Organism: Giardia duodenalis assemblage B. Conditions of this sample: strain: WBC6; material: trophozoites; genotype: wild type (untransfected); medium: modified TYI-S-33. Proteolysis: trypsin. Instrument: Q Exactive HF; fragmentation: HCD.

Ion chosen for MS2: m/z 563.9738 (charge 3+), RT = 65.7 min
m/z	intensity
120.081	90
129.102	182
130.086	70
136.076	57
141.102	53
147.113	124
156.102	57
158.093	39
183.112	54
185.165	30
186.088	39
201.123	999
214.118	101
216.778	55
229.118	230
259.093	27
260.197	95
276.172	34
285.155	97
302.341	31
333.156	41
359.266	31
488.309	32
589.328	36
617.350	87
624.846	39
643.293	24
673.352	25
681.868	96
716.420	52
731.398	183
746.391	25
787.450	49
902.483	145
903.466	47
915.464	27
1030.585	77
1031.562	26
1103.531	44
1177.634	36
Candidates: {"DIVNAFKDAVEEVLK": "firm, 99%"}
Modifications: none | Chemical formula: C76H124N18O25 | Precursor mass error: +0.6 ppm | Explained intensity: 86% | Bonds covered: 13 of 14 | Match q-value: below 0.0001 | Order not shown by the fragments: D1-I2
Fragment assignments: 120.08: imm F, 129.10: y1-H2O, 130.09: y1-NH3, 147.11: y1, 158.09: int. NA-CO, 186.09: int. NA, 201.12: a2, 214.12: int. VN, 229.12: b2, 259.09: int. EE, 260.20: y2, 276.17: int. FK, 285.16: int. VNA, 333.16: int. NAF, 359.27: y3, 488.31: y4, 589.33: y10 2+, 617.35: y5, 624.85: y11 2+, 673.35: y12-NH3 2+, 681.87: y12 2+, 716.42: y6, 731.40: y13 2+, 787.45: y7, 902.48: y8, 903.47: b8, 1030.59: y9